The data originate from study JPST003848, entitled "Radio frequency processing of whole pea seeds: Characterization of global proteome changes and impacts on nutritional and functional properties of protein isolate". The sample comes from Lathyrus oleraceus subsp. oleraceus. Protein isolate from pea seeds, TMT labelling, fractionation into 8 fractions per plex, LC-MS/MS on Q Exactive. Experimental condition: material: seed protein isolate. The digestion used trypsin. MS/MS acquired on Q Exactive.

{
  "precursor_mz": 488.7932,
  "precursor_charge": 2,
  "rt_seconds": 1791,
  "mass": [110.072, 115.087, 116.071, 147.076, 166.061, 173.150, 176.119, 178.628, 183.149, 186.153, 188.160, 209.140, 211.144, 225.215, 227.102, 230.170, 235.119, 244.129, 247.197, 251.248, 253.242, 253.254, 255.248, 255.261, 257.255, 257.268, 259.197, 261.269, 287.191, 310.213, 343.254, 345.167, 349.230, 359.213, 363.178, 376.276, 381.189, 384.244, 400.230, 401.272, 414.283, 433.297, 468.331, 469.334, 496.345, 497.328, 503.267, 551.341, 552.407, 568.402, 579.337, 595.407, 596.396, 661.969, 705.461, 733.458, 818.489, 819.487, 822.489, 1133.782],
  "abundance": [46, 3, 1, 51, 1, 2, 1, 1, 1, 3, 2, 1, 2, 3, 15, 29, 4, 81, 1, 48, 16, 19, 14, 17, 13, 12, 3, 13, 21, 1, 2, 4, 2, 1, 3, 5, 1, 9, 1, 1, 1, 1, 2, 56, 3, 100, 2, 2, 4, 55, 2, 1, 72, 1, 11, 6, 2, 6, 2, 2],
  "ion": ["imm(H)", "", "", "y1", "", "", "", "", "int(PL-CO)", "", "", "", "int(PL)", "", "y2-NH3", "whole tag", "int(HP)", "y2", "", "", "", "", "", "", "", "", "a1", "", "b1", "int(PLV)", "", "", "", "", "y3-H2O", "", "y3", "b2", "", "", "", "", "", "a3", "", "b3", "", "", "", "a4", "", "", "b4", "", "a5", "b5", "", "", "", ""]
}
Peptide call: [+229.1629]-GPLVHPQ - fairly confident
Molecular formula: C42[13C]4H74N11[15N]O11
Mass error: +1.4 ppm
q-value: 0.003
Observed mass: 975.572 Da
Specificity: one end was not made by the enzyme
Order taken from the database: none